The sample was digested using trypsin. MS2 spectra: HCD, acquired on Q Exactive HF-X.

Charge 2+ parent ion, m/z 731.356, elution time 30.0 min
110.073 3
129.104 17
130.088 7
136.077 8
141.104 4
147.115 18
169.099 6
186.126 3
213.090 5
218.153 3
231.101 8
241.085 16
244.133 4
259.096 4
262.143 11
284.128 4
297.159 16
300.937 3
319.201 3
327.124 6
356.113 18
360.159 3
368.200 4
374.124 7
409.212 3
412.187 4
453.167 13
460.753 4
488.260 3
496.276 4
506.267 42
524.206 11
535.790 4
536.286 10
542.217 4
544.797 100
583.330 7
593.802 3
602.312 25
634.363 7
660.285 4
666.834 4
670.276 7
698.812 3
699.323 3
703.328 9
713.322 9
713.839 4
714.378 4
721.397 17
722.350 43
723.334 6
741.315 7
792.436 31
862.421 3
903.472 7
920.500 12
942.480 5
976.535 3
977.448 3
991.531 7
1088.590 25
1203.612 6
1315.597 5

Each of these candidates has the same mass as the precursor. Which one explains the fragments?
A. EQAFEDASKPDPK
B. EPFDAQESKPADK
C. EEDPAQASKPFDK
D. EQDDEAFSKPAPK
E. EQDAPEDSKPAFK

Answer C: EEDPAQASKPFDK. Per candidate, the matched b and y ions number 3 for A, 4 for B, 21 for C, 3 for D and 5 for E.

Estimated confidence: confident, 99%
Ion assignments:
129.10  y1-18
130.09  y1-17
141.10  internal-PA-28
147.12  y1
169.10  internal-PA
213.09  internal-DP
231.10  a2
241.09  b2-18
244.13  y2-18
259.10  b2
262.14  y2
284.13  internal-DPA
297.16  internal-PAQ
356.11  b3-18
360.16  internal-PFD
368.20  internal-PAQA
374.12  b3
409.21  y3
412.19  internal-DPAQ
453.17  b4-18
460.75  y8^2+
488.26  y4-18
496.28  y9^2+
506.27  y4
524.21  b5-18
535.79  y10-18^2+
536.29  y10-17^2+
542.22  b5
544.80  y10^2+
583.33  internal-PAQASK
593.80  y11-17^2+
602.31  y11^2+
634.36  y5
666.83  y12^2+
670.28  b6
713.32  a7
721.40  y6
722.35  p-18^2+
741.32  b7
792.44  y7
903.47  y8-17
920.50  y8
991.53  y9
1088.59  y10
1203.61  y11
1315.60  b12